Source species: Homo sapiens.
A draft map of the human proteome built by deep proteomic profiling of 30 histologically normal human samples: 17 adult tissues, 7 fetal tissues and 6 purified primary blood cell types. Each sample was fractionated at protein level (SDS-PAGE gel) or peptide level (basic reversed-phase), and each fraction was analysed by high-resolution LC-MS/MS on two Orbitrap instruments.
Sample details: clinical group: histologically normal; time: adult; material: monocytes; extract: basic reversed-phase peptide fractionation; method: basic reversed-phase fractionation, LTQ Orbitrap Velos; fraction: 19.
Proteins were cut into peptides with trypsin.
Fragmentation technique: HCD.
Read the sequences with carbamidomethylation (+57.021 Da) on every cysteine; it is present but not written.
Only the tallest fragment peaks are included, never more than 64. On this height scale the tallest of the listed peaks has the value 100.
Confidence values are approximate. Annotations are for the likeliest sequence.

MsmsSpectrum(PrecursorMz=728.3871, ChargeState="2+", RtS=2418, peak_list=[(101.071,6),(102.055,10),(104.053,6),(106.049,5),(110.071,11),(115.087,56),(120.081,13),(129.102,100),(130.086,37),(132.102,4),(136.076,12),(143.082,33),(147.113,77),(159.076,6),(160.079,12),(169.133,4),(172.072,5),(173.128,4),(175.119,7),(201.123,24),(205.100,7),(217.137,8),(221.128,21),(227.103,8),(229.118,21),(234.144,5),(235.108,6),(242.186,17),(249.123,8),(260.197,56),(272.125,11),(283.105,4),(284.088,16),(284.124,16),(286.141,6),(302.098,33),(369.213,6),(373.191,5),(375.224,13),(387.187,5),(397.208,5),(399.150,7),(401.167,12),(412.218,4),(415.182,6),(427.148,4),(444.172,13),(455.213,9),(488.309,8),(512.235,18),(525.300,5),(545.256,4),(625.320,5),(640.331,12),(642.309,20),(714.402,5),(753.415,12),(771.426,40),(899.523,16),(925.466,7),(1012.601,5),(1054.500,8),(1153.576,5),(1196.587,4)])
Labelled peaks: {"imm E": 102.055, "a1": 115.087, "y1-H2O": 129.102, "y1-NH3": 130.086, "b1": 143.082, "y1": 147.113, "int(DL-CO)": 201.123, "int(PE)": 227.103, "int(DL)": 229.118, "y2-H2O": 242.186, "y2": 260.197, "b2": 272.125, "int(EGD-H2O)": 284.088, "int(GPE)": 284.124, "int(GDL)": 286.141, "int(EGD)": 302.098, "y3": 375.224, "int(GPEI)": 397.208, "int(KGPE)": 412.218, "int(EGDL)": 415.182, "b4": 444.172, "int(PEID)": 455.213, "y4": 488.309, "y6": 714.402, "y7-H2O": 753.415, "y7": 771.426, "y8": 899.523, "y9": 1012.601, "b11": 1196.587}
Leading candidate: (carb)-VEGDLKGPEIDIK
Conf.: very strong
Other possibilities: none close
Modifications: carbamylation on the N-terminus
Backbone bonds with an ion: 10 of 12
Order not fixed by the main ion series: G3-D4, P8-E9